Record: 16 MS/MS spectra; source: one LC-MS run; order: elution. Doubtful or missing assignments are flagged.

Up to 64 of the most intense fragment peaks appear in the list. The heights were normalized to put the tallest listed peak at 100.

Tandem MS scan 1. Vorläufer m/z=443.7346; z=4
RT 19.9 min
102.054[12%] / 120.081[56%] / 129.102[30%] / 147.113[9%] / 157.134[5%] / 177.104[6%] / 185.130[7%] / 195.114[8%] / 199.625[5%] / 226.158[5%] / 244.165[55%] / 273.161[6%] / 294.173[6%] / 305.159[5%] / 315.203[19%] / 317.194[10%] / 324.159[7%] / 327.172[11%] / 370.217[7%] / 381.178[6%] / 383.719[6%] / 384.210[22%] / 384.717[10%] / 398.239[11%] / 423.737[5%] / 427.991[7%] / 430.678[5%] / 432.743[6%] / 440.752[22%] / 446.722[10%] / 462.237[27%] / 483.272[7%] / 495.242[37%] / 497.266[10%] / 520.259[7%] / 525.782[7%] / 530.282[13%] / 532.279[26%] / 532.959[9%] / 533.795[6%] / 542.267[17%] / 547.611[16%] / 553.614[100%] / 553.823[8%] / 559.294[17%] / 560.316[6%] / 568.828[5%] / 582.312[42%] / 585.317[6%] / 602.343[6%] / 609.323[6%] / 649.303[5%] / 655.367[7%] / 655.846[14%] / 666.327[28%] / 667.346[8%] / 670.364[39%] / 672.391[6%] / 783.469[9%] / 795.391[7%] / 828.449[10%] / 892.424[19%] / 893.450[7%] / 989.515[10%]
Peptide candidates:
1) LAREGQKPPEGFM[+15.9949]APK 99%
Error: +0.3 ppm | Observed mass: 1770.909 Da
Peak identities: imm(E) = 102.054, imm(F) = 120.081, y1-H2O = 129.102, y1 = 147.113, a2 = 157.134, b2 = 185.130, int. PP = 195.114, y2 = 244.165, b8^3 = 294.173, y5^2 = 305.159, y3 = 315.203, int. PPEG = 381.178, b7-NH3^2 = 383.719, y4-CH4SO = 398.239, b8^2 = 440.752, y4 = 462.237, y9^2 = 495.242, y15^3 = 553.614, y10^2 = 559.294, b11^2 = 582.312, y6-NH3 = 649.303, b12^2 = 655.846, y6 = 666.327, y8 = 892.424

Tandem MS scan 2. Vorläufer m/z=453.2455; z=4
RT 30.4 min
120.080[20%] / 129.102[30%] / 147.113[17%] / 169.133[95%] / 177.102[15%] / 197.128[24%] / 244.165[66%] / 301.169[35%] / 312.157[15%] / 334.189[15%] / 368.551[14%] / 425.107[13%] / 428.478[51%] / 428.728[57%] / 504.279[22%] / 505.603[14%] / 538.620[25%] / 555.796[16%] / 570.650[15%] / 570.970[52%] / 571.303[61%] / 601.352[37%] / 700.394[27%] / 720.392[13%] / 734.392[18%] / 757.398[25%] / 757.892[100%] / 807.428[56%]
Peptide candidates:
1) VPVDWNRVN[+0.9840]KPPYPK 55%
2) VPVDWN[+0.9840]RVNKPPYPK 45%
The doubt is over which residue is modified.
Observed mass: 1808.953 Da
Peak identities (best match): y1-H2O = 129.102, y1 = 147.113, a2 = 169.133, b2 = 197.128, y2 = 244.165, y5^2 = 301.169, int. PVD = 312.157, y14^4 = 428.478, y14^4+i = 428.728, y4 = 504.279, y12^3 = 505.603, y13^3 = 538.620, y14^3 = 570.970, y14^3+i = 571.303, y12^2 = 757.892, y13^2 = 807.428

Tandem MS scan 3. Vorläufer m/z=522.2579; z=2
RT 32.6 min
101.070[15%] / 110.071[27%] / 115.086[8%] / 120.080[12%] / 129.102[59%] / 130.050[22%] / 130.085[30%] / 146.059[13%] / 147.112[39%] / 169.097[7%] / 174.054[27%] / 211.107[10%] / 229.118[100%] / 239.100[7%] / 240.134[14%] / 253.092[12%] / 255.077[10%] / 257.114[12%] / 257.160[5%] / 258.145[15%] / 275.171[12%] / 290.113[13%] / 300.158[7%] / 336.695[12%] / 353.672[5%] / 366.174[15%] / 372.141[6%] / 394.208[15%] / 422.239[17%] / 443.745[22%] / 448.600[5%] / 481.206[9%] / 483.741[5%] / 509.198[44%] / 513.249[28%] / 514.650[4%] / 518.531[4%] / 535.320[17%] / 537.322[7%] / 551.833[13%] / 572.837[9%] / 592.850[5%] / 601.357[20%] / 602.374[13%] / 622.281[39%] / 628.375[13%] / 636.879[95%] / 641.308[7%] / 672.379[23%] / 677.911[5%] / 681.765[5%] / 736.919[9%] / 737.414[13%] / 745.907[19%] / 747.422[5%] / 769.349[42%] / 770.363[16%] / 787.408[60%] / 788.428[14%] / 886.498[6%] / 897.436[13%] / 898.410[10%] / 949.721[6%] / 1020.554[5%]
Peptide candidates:
1) [+42.0106]-DVDHLFQK 99%
Error: -6.8 ppm | Observed mass: 1042.501 Da
Peak identities: imm(Q) = 101.070, imm(H) = 110.071, imm(F) = 120.080, y1-H2O = 129.102, a1 = 130.050, y1-NH3 = 130.085, y1 = 147.112, a2 = 229.118, b2-H2O = 239.100, int. DH = 253.092, b2 = 257.114, y2-H2O = 257.160, y2-NH3 = 258.145, y2 = 275.171, y5^2 = 336.695, int. DHL = 366.174, b3 = 372.141, y6^2 = 394.208, y3 = 422.239, y7^2 = 443.745, a4 = 481.206, b4 = 509.198, y4 = 535.320, b5 = 622.281, y5 = 672.379, b6 = 769.349, y6 = 787.408

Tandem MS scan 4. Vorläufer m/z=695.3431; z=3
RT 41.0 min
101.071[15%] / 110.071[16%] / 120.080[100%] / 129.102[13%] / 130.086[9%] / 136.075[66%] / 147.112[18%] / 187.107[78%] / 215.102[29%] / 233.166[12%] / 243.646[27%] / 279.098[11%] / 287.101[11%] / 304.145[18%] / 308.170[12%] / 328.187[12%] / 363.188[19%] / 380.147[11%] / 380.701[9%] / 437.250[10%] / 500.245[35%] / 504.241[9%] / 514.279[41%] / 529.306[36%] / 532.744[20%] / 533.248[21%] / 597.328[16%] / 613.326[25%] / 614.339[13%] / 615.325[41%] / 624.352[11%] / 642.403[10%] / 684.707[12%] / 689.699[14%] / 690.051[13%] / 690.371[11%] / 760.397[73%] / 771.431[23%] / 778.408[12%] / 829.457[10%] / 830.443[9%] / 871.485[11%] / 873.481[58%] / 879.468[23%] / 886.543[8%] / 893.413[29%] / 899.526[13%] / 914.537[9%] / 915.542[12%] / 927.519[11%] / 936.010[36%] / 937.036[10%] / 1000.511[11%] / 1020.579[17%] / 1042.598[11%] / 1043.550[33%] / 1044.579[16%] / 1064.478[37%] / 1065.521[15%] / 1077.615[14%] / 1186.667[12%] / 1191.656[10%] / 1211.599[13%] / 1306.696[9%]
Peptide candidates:
1) RM[+15.9949]PITYDNGFLFIHTDK 99%
Error: -5.9 ppm | Observed mass: 2083.007 Da
Peak identities: imm(H) = 110.071, imm(F) = 120.080, y1-H2O = 129.102, y1-NH3 = 130.086, imm(Y) = 136.075, y1 = 147.112, int. YD = 279.098, b2 = 304.145, b5^2 = 308.170, y3 = 363.188, int. TYD = 380.147, y6^2 = 380.701, y7^2 = 437.250, y4 = 500.245, b8^2 = 504.241, b4 = 514.279, b9^2 = 532.744, b9^2+i = 533.248, b5-H2O = 597.328, y5 = 613.326, b5 = 615.325, y6 = 760.397, y7 = 873.481, b7 = 893.413, b9 = 1064.478

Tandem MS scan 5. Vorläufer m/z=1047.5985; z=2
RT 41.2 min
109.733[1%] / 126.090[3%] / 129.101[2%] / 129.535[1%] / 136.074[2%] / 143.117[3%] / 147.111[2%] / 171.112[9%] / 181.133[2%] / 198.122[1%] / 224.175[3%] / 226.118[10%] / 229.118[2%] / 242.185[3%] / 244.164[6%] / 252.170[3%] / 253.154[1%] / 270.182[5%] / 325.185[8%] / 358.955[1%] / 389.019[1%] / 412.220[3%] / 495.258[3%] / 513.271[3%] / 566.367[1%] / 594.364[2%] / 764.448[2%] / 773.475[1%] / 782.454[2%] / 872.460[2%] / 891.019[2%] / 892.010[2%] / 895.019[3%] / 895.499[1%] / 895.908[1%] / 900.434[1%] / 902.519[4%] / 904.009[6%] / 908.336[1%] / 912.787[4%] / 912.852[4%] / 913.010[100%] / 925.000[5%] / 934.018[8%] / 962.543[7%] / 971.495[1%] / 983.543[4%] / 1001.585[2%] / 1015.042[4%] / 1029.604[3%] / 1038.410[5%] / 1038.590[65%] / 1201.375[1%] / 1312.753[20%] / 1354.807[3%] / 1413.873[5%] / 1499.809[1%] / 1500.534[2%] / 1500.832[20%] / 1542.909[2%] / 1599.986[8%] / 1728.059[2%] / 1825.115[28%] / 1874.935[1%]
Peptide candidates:
1) [+42.0106]-KVPQVSTPTLVEVSRNLGK 90%
Error: -1.0 ppm | Observed mass: 2093.182 Da
Peak identities: y1-H2O = 129.101, a1 = 143.117, y1 = 147.111, b1 = 171.112, int. PQ-CO = 198.122, int. PQ = 226.118, int. VE = 229.118, a2 = 242.185, b2-H2O = 252.170, b2-NH3 = 253.154, b2 = 270.182, int. VPQ = 325.185, int. PQVS = 412.220, a5 = 566.367, b5 = 594.364, y7 = 773.475, b7 = 782.454, y8 = 902.519, y17-H2O^2 = 904.009, y17^2 = 913.010, y18^2 = 962.543, y9 = 1001.585, precursor-H2O^2 = 1038.590, y12 = 1312.753, y14 = 1500.832

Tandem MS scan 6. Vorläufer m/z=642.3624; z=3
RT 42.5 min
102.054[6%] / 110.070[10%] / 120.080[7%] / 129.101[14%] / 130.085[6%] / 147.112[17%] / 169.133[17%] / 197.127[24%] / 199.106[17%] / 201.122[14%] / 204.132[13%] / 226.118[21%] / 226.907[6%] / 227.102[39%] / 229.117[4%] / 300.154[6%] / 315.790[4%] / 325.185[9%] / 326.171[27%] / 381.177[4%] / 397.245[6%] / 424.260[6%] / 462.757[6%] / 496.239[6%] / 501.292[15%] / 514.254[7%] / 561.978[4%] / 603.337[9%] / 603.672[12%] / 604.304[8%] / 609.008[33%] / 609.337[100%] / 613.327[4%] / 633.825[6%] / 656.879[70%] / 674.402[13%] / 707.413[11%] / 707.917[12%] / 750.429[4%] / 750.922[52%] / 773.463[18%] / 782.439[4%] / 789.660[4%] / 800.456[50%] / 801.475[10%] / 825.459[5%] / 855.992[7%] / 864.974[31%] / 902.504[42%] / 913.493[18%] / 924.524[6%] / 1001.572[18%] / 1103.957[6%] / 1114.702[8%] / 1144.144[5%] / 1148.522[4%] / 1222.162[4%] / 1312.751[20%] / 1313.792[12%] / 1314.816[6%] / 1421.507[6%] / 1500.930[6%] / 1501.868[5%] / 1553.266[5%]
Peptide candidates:
1) VPQ[+0.9840]VSTPTLVEVSRNLGK 98%
Error: +1.3 ppm | Observed mass: 1924.065 Da
Peak identities: imm(E) = 102.054, y1-H2O = 129.101, y1-NH3 = 130.085, y1 = 147.112, a2 = 169.133, b2 = 197.127, int. TP = 199.106, int. Q[+0.9840]V-CO = 201.122, y2 = 204.132, int. PQ[+0.9840] = 227.102, int. Q[+0.9840]V = 229.117, int. TPT = 300.154, b3 = 326.171, y9^2 = 501.292, int. PQ[+0.9840]VST = 514.254, y17^3 = 609.337, b6 = 613.327, y12^2 = 656.879, y6 = 674.402, y13^2 = 707.413, y13^2+i = 707.917, y14^2 = 750.922, y7 = 773.463, y15^2 = 800.456, y16^2 = 864.974, y8 = 902.504, y17^2 = 913.493, y9 = 1001.572, y12 = 1312.751

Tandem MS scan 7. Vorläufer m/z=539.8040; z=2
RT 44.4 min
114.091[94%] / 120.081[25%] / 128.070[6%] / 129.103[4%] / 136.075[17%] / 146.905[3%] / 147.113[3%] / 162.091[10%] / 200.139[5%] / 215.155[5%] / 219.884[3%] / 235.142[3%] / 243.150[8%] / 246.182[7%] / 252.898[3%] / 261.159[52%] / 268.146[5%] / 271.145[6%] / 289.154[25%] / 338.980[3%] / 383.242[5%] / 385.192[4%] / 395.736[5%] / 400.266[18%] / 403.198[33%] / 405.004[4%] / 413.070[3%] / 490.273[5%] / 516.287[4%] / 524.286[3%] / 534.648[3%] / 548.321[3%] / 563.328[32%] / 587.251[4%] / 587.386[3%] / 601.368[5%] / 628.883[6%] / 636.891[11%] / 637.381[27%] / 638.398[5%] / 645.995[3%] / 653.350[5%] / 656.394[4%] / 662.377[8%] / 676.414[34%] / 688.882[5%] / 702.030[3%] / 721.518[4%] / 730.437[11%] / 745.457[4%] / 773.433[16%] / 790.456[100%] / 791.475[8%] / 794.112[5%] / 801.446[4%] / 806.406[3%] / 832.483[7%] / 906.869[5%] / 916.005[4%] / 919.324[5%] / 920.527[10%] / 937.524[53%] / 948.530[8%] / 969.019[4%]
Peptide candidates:
1) [+42.0106]-VFNLYPRK 99%
Error: -3.4 ppm | Observed mass: 1077.593 Da
Peak identities: a1 = 114.091, imm(F) = 120.081, y1-H2O = 129.103, imm(Y) = 136.075, y1 = 147.113, a2 = 261.159, b2-H2O = 271.145, b2 = 289.154, y3-NH3 = 383.242, y6^2 = 395.736, y3 = 400.266, b3 = 403.198, b4 = 516.287, y4 = 563.328, y5 = 676.414, y6-NH3 = 773.433, y6 = 790.456, y7 = 937.524

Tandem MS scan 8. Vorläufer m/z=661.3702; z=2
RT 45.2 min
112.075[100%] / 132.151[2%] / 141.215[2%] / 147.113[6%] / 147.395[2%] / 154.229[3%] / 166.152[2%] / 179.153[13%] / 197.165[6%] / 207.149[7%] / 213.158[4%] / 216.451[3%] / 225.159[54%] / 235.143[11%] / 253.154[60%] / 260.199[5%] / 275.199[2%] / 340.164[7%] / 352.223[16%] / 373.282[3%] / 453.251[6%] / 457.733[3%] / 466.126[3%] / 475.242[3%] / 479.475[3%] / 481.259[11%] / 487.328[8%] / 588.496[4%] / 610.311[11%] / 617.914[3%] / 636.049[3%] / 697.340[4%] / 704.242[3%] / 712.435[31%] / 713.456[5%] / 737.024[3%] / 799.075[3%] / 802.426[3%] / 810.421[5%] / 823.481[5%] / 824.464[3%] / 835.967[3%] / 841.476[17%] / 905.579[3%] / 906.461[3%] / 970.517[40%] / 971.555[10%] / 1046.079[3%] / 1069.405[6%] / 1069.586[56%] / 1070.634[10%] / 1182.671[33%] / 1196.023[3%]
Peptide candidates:
1) [+42.0106]-PLVEEPQNLIK 99%
Error: -2.3 ppm | Observed mass: 1320.726 Da
Peak identities: a1 = 112.075, y1 = 147.113, int. LV = 213.158, a2 = 225.159, b2-H2O = 235.143, b2 = 253.154, y2 = 260.199, int. PQN = 340.164, b3 = 352.223, y3 = 373.282, b4 = 481.259, y4 = 487.328, b5 = 610.311, y6 = 712.435, y7 = 841.476, y8 = 970.517, y9 = 1069.586, y10 = 1182.671

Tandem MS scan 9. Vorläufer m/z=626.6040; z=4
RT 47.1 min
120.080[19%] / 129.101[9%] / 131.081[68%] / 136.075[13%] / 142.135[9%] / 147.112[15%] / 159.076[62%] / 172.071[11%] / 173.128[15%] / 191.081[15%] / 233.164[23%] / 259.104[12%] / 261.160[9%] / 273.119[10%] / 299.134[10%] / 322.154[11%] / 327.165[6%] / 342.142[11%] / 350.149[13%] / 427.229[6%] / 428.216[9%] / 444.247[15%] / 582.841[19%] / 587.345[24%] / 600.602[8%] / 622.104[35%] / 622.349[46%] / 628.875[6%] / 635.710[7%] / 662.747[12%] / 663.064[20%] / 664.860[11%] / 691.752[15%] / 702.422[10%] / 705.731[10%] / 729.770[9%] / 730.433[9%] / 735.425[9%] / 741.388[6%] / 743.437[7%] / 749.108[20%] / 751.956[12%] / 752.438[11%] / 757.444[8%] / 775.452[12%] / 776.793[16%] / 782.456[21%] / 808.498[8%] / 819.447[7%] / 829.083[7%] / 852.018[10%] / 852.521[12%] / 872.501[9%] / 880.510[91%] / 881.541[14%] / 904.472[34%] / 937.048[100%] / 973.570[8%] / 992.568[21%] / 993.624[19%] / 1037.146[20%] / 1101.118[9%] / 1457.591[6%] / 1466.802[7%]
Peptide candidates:
1) SATGNSILGSLVFTSRLRAQPVTK 90%
Error: -2.0 ppm | Observed mass: 2502.387 Da
Peak identities: imm(F) = 120.080, a2 = 131.081, y1 = 147.112, b2 = 159.076, int. GNS = 259.104, b4-H2O = 299.134, y16^3 = 587.345, precursor-H2O^4 = 622.104, precursor-NH3^4 = 622.349, y11^2 = 628.875, y18^3 = 662.747, y19^3 = 691.752, y12^2 = 702.422, y20^3 = 729.770, y13-NH3^2 = 743.437, y13^2 = 751.956, y22^3 = 782.456, y14^2 = 808.498, y15^2 = 852.018, y15^2+i = 852.521, y16^2 = 880.510, y17^2 = 937.048, y18^2 = 993.624

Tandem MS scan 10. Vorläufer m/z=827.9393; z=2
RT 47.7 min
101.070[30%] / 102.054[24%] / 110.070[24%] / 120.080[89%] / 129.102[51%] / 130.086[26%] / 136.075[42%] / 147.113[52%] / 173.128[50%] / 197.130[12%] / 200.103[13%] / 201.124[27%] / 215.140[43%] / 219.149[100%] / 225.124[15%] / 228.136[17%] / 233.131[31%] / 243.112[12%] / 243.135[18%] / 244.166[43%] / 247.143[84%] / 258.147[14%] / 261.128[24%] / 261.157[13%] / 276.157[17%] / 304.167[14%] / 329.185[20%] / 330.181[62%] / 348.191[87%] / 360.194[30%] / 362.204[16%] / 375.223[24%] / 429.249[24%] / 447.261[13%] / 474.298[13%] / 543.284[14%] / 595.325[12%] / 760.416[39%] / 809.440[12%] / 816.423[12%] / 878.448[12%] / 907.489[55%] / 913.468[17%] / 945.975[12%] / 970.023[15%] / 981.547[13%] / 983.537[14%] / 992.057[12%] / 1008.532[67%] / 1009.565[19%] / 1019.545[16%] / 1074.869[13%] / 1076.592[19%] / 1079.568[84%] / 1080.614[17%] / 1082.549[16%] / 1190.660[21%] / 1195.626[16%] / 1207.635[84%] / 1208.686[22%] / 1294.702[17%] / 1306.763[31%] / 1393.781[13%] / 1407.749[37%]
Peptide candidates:
1) FVTVQATFGTQVVEK as its M+1 isotope 90%
Observed mass: 1653.864 Da (M+1 peak)
Peak identities: imm(Q) = 101.070, imm(E) = 102.054, imm(F) = 120.080, y1-H2O = 129.102, y1-NH3 = 130.086, y1 = 147.113, int. VT-CO = 173.128, int. QA = 200.103, int. VT = 201.124, a2 = 219.149, int. VQ = 228.136, b2 = 247.143, y2-H2O = 258.147, y2 = 276.157, b3-H2O = 330.181, b3 = 348.191, y3 = 375.223, b4-H2O = 429.249, b4 = 447.261, y4 = 474.298, y7 = 760.416, y8 = 907.489, y9 = 1008.532, y10 = 1079.568, y11 = 1207.635, y13 = 1407.749

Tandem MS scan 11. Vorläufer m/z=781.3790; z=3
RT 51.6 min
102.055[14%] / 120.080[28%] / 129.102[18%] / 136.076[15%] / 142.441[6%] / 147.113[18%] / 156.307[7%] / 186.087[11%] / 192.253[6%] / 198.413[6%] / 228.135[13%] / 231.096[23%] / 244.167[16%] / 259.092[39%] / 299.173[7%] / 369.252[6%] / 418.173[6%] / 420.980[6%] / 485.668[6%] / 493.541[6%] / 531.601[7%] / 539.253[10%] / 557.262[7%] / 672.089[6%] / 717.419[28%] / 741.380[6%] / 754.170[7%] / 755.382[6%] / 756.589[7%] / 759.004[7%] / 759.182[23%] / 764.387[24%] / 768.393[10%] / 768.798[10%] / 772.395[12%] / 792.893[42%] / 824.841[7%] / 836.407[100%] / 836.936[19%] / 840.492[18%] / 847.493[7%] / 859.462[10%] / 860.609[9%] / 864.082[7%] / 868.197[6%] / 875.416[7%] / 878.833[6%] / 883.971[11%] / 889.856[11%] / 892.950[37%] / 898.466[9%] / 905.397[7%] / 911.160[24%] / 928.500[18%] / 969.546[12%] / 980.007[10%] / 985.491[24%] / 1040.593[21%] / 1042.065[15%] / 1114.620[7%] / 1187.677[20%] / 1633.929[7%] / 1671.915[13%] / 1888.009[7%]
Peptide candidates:
1) EELNAISGPNEFAEFYNRLK as its M+1 isotope 90%
Observed mass: 2341.115 Da (M+1 peak)
Peak identities: a1 = 102.055, imm(F) = 120.080, y1-H2O = 129.102, imm(Y) = 136.076, y1 = 147.113, int. NA = 186.087, int. LN = 228.135, a2 = 231.096, b2 = 259.092, int. LNA = 299.173, b5 = 557.262, y12-H2O^2 = 755.382, y12^2 = 764.387, y13^2 = 792.893, y14^2 = 836.407, y15^2 = 892.950, y17^2 = 985.491

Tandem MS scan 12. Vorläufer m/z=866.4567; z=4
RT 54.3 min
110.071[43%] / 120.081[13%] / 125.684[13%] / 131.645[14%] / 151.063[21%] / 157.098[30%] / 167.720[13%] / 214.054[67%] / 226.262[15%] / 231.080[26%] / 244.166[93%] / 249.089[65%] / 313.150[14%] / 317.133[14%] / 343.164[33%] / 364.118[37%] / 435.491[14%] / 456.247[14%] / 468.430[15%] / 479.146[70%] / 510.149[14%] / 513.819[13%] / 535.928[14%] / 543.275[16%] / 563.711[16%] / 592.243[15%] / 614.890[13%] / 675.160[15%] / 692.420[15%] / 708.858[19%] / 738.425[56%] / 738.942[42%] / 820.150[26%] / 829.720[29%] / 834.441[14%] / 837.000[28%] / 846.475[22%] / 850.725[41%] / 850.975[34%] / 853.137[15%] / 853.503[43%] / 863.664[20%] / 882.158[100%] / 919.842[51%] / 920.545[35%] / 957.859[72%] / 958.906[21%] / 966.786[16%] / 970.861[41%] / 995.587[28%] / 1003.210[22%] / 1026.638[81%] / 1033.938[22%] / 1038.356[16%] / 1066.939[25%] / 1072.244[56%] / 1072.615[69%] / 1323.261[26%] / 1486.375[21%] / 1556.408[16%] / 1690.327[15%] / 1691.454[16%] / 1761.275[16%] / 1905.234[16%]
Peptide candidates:
1) TM[+15.9949]DDLNLSTSEALRIDPVPNTHPLLVFVNPK 90%
Error: +3.2 ppm | Observed mass: 3461.798 Da
Peak identities: imm(H) = 110.071, imm(F) = 120.081, b2-H2O = 231.080, y2 = 244.166, b2 = 249.089, int. PNT = 313.150, int. DLN = 343.164, b3 = 364.118, int. DLNL = 456.247, b4 = 479.146, y9^2 = 513.819, y13^2 = 738.425, y23^3 = 853.137, y24^3 = 882.158, y25^3 = 919.842, y26^3 = 957.859, y9 = 1026.638, y29^3 = 1072.244

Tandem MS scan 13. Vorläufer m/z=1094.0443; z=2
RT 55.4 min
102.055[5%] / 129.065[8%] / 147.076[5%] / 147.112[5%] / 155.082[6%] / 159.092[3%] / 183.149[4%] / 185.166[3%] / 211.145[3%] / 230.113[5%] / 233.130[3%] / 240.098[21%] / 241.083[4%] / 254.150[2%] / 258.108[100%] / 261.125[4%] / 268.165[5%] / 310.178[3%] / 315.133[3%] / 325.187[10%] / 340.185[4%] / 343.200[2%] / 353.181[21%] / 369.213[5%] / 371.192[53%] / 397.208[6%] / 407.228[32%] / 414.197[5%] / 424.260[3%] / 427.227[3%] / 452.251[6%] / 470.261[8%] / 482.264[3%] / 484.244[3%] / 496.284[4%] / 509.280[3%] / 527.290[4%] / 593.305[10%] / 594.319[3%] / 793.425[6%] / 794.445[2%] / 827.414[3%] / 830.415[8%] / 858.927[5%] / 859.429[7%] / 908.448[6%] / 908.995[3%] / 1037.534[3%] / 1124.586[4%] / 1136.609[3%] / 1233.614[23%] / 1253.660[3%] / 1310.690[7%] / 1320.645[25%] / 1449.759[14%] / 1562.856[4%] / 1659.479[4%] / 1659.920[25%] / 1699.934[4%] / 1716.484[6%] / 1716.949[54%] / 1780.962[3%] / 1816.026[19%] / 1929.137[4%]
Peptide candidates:
1) EQIVGPLESPVEDSLWPYK as its M+1 isotope 90%
Observed mass: 2186.074 Da (M+1 peak)
Peak identities: a1 = 102.055, y1 = 147.112, int. GP = 155.082, imm(W) = 159.092, int. PL-CO = 183.149, int. PL = 211.145, a2 = 230.113, int. PY-CO = 233.130, b2-H2O = 240.098, b2-NH3 = 241.083, int. VGP = 254.150, b2 = 258.108, int. PY = 261.125, int. GPL = 268.165, y2 = 310.178, int. PLE = 340.185, a3 = 343.200, b3-H2O = 353.181, b3 = 371.192, int. GPLE = 397.208, y3 = 407.228, b4-H2O = 452.251, b4 = 470.261, y4 = 593.305, y6 = 793.425, y14^2 = 830.415, y15^2 = 858.927, y15^2+i = 859.429, y7 = 908.448, y10 = 1233.614, y11 = 1320.645

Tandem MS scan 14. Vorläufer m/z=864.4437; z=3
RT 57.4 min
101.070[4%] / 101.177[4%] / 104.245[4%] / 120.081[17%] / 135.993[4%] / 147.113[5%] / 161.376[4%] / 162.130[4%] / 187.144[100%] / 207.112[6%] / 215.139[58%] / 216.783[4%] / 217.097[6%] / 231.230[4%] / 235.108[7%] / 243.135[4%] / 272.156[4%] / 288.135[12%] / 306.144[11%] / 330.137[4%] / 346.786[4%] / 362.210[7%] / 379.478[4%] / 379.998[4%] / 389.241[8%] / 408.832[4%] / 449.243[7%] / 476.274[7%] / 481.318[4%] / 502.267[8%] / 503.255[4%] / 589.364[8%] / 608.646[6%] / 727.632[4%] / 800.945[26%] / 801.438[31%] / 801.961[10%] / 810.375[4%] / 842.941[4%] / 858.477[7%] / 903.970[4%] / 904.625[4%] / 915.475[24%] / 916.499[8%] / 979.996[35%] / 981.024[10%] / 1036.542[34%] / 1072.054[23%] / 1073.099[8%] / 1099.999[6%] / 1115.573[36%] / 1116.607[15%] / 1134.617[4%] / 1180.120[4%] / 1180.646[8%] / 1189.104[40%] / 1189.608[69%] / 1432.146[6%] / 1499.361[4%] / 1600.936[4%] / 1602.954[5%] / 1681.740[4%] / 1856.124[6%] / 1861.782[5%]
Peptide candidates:
1) TIFSALENDPLFARSPGADLSLEK 90%
Error: -7.2 ppm | Observed mass: 2590.309 Da
Peak identities: imm(F) = 120.081, y1 = 147.113, a2 = 187.144, int. FS-CO = 207.112, b2 = 215.139, int. FS-H2O = 217.097, int. FS = 235.108, int. LE = 243.135, int. FSA-H2O = 288.135, int. FSA = 306.144, b3 = 362.210, y3 = 389.241, b4 = 449.243, y4 = 476.274, b5-H2O = 502.267, y5 = 589.364, y15^2 = 800.945, y17^2 = 915.475, y18^2 = 979.996, y19^2 = 1036.542, y20^2 = 1072.054, y21^2 = 1115.573, y22-H2O^2 = 1180.120, y22^2 = 1189.104, y22^2+i = 1189.608

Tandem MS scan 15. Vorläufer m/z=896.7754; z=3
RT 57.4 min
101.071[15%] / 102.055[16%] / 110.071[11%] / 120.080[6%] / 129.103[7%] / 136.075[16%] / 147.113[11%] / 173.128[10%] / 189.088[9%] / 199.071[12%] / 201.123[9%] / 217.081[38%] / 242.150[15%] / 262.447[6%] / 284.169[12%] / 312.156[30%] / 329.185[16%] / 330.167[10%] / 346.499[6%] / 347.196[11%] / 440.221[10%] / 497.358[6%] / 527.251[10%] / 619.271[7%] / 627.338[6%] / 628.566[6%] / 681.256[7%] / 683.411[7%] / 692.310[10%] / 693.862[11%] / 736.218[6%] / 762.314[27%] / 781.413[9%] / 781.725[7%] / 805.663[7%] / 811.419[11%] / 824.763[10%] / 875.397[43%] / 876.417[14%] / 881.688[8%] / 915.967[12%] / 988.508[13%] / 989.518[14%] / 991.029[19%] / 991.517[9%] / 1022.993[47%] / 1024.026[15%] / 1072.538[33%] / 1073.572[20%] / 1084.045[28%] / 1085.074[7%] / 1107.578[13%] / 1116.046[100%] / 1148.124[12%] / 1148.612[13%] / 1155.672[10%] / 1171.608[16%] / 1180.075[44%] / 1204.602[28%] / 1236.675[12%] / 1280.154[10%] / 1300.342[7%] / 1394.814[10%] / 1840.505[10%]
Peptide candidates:
1) ESLQSVDVLREEVSEILDEM[+15.9949]SHK 90%
Error: +3.1 ppm | Observed mass: 2687.304 Da
Peak identities: imm(Q) = 101.071, a1 = 102.055, imm(H) = 110.071, y1-H2O = 129.103, y1 = 147.113, int. SL-CO = 173.128, a2 = 189.088, b2-H2O = 199.071, int. SL = 201.123, b2 = 217.081, int. LQ = 242.150, y2 = 284.169, b3-H2O = 312.156, int. SLQ = 329.185, b3 = 330.167, b4-H2O = 440.221, b5-H2O = 527.251, y6 = 762.314, y7 = 875.397, y17^2 = 1022.993, y18^2 = 1072.538, y19-CH4SO^2 = 1084.045, y19^2 = 1116.046, y20^2 = 1180.075, y22^2 = 1280.154

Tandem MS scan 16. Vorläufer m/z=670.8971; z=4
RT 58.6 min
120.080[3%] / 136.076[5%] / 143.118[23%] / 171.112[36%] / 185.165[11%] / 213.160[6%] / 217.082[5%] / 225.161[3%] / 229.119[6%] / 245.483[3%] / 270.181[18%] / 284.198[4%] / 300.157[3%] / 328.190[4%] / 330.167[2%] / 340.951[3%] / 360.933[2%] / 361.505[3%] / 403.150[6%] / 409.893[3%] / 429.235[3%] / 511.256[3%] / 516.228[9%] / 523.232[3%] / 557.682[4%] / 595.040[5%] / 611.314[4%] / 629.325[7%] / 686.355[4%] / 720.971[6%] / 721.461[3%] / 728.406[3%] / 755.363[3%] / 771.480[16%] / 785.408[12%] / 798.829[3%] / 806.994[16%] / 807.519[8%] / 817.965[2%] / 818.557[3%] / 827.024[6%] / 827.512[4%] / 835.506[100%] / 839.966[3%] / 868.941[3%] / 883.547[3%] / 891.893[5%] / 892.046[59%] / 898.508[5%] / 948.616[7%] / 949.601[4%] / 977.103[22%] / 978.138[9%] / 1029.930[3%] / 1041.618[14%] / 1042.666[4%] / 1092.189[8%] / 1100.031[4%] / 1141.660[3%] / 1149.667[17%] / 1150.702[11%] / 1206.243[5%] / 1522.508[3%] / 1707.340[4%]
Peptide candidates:
1) VAVIDTEGLLGATVNLSQRTRLLLK 90%
Error: -2.0 ppm | Observed mass: 2679.559 Da
Peak identities: a2 = 143.118, b2 = 171.112, int. VI-CO = 185.165, int. VI = 213.160, int. DT = 217.082, int. ID = 229.119, b3 = 270.181, int. AVI = 284.198, int. EGL = 300.157, int. IDT = 330.167, int. VIDT = 429.235, y16^3 = 595.040, y13^2 = 771.480, b8 = 785.408, y14^2 = 806.994, y15^2 = 835.506, y16-NH3^2 = 883.547, y16^2 = 892.046, y18^2 = 977.103, y19^2 = 1041.618, y21^2 = 1149.667

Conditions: Sample source (organism): Homo sapiens. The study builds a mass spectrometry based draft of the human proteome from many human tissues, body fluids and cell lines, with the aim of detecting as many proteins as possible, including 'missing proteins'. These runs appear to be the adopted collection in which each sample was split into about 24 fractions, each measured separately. The digestion used trypsin. The peptide ions were fragmented by HCD.